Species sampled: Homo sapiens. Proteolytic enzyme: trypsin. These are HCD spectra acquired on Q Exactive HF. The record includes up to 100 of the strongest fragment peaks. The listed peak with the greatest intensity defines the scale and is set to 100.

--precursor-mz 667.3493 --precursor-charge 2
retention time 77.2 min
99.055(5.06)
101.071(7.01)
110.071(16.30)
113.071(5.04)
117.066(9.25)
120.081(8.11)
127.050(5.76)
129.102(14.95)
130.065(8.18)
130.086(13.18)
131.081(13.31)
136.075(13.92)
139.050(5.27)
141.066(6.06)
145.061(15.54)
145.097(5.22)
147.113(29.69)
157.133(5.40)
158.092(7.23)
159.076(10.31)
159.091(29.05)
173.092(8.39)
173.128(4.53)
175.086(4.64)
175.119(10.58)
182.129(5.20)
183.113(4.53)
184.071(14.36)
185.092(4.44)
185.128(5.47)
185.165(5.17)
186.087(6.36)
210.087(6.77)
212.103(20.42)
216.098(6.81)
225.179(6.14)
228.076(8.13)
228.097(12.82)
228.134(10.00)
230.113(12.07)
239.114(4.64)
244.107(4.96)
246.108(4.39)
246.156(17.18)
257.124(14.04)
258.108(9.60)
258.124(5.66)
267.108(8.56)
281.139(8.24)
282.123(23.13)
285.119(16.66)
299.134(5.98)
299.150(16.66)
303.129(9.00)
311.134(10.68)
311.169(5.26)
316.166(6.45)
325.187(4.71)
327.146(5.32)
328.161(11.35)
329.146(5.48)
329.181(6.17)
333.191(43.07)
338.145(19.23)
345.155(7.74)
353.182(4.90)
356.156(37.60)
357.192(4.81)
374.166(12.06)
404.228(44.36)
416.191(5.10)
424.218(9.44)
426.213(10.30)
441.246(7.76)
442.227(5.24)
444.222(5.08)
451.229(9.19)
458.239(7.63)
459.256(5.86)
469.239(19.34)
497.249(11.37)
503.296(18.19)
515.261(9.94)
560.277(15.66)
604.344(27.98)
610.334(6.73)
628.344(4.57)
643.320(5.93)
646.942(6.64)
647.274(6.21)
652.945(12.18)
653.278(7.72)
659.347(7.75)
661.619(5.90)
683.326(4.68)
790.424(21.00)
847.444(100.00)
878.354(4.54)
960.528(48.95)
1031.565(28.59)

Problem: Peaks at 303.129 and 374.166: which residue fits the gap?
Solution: Measured gap 71.037 versus residue mass 71.037: a match to alanine (A).

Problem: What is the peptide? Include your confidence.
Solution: GSGTALGWTVAWK
Posterior probability: 0.99
Runners-up: nothing close

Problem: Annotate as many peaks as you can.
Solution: y7 (847.44); y8 (960.53); y3 (404.23); y2 (333.19); b5-H2O (356.16); y1 (147.11); Imm-W (159.09); y9 (1031.57); y5 (604.34); y6 (790.42); internal GTA-H2O (212.10); b6-H2O (469.24); y4 (503.30); b4-H2O (285.12); b2 (145.06); y1-H2O (129.10); b3-H2O (184.07); internal GT-CO (131.08); y1-NH3 (130.09); internal SGT-H2O (228.10); internal GTA (230.11); b5 (374.17); internal GT (159.08); a2 (117.07); b4 (303.13); internal TA (173.09); internal GWT (345.16); internal LGWT (458.24); y2-NH3 (316.17); internal GT-H2O (141.07); b2-H2O (127.05); internal AW (258.12); internal AL (185.13); internal AL-CO (157.13); internal GWT-H2O (327.15); internal TA-CO (145.10); internal GWTV (444.22); internal GW (244.11); internal LGW (357.19); internal SGT (246.11)